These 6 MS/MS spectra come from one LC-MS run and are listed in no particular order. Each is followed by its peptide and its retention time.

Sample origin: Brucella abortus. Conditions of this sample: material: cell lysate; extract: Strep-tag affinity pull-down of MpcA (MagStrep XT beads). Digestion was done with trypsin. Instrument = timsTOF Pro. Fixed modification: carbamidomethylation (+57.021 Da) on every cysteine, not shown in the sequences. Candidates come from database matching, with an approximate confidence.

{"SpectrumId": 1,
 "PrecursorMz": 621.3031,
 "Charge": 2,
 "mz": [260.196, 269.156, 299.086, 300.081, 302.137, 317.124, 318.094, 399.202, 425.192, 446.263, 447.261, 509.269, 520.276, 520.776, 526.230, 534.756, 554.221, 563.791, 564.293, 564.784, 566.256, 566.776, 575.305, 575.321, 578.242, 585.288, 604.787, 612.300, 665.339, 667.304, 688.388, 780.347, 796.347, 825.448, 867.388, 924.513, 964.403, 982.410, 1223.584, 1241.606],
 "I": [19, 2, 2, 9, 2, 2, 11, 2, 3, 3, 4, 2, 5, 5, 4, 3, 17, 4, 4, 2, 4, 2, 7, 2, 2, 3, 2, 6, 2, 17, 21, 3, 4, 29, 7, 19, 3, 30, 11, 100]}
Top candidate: DSDVHLEADIK - 0.99
Assigned peaks: y2 at 260.196 | b3-H2O at 300.081 | int. SDV at 302.137 | b3 at 318.094 | b8-H2O 2+ at 425.192 | y4 at 446.263 | y9 2+ at 520.276 | y9 2+ M+1 at 520.776 | a5 at 526.230 | b5 at 554.221 | y10 2+ at 563.791 | y10 2+ M+1 at 564.293 | y5 at 575.305 | parent-H2O 2+ at 612.300 | b6 at 667.304 | y6 at 688.388 | b7 at 796.347 | y7 at 825.448 | b8 at 867.388 | y8 at 924.513 | b9-H2O at 964.403 | b9 at 982.410 | parent at 1241.606
Eluted at 22.7 min

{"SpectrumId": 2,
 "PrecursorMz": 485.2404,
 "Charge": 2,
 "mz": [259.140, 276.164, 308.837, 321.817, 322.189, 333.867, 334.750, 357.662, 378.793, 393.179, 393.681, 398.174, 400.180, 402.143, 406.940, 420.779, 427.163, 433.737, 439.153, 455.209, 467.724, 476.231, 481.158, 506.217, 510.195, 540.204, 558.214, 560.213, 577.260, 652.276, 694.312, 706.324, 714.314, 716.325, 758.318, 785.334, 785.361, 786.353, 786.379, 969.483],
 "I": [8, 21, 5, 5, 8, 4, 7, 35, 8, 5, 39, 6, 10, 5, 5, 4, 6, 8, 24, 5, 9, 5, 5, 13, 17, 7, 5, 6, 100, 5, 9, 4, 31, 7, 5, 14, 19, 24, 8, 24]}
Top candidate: AIAHADDTR - 0.99
Assigned peaks: y2-NH3 at 259.140 | y2 at 276.164 | int. IAH at 322.189 | y6 2+ at 357.662 | y7 2+ at 393.179 | int. HADD at 439.153 | parent-H2O 2+ at 476.231 | y4 at 506.217 | y5 at 577.260 | b7 at 694.312 | y6 at 714.314 | y7 at 785.361
Eluted at 1.6 min

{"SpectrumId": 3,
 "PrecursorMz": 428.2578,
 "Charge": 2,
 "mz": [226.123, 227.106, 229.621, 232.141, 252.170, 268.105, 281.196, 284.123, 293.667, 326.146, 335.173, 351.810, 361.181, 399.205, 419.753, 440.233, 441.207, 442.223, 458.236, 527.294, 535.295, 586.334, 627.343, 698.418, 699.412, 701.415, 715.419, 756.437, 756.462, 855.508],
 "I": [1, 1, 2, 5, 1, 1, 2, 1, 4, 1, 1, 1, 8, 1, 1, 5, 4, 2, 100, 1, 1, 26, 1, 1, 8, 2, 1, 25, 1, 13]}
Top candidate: VGLKPEGR - 0.99
Assigned peaks: y4 2+ at 229.621 | y2 at 232.141 | b3-H2O at 252.170 | int. PEG at 284.123 | y5 2+ at 293.667 | y3 at 361.181 | y4-H2O at 440.233 | y4-NH3 at 441.207 | y4 at 458.236 | y5 at 586.334 | y6 at 699.412 | y7 at 756.437 | parent at 855.508
Eluted at 10.3 min

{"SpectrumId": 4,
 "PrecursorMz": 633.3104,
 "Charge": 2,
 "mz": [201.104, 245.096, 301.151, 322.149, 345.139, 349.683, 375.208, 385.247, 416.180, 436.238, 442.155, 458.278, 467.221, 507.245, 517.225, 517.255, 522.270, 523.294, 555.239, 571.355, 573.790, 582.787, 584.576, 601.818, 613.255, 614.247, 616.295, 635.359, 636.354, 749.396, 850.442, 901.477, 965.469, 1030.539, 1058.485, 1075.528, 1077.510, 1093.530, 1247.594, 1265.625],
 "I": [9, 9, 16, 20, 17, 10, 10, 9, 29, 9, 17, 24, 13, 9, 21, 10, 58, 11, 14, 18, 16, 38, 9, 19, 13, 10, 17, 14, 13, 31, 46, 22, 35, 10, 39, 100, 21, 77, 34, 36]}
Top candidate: TAQDTNLSLM[Oxidation]R - 0.99
Assigned peaks: b3 at 301.151 | y2 at 322.149 | int. QDT at 345.139 | y6 2+ at 375.208 | b4 at 416.180 | b5 at 517.225 | y4 at 522.270 | y5-CH4SO at 571.355 | y10-H2O 2+ at 573.790 | y10 2+ at 582.787 | b6-H2O at 613.255 | b6-NH3 at 614.247 | y5 at 635.359 | y6 at 749.396 | y7 at 850.442 | y8-CH4SO at 901.477 | y8 at 965.469 | y9-H2O at 1075.528 | y9 at 1093.530
Eluted at 19.4 min

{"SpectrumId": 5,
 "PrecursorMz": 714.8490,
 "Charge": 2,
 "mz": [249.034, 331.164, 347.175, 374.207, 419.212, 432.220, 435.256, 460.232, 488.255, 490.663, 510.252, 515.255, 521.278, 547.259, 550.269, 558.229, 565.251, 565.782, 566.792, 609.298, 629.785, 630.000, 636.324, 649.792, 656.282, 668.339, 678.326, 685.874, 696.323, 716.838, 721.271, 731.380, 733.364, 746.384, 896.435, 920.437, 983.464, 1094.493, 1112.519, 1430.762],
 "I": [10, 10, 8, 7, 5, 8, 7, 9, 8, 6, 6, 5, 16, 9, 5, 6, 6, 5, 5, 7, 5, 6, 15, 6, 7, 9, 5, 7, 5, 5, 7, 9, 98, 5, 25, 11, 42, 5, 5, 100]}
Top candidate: LGFQSYPDFQAR - 0.99
Assigned peaks: y3 at 374.207 | b5-H2O at 515.255 | y4 at 521.278 | y9-H2O 2+ at 547.259 | y10 2+ at 629.785 | y11-NH3 2+ at 649.792 | b6-H2O at 678.326 | b6 at 696.323 | y6 at 733.364 | y7 at 896.435 | y8 at 983.464 | y9-NH3 at 1094.493
Eluted at 36.8 min

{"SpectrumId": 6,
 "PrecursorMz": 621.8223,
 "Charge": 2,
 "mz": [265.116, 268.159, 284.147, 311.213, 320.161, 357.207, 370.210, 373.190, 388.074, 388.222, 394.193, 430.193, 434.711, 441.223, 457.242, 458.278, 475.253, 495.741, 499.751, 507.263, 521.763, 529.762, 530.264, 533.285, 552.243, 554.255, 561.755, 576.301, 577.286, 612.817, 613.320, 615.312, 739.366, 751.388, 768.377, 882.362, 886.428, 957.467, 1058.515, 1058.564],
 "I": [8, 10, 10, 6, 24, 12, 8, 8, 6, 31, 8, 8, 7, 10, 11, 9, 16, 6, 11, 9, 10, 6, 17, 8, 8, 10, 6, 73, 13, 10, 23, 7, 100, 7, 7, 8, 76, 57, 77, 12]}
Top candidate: AITAFYTSPSGK - 0.99
Assigned peaks: int. TAF at 320.161 | b4 at 357.207 | y4-H2O at 370.210 | y4 at 388.222 | y8-H2O 2+ at 434.711 | y5-H2O at 457.242 | y5 at 475.253 | y10 2+ at 529.762 | y6 at 576.301 | parent-H2O 2+ at 612.817 | parent-NH3 2+ at 613.320 | y7 at 739.366 | y8 at 886.428 | y9 at 957.467 | y10 at 1058.515
Eluted at 28.1 min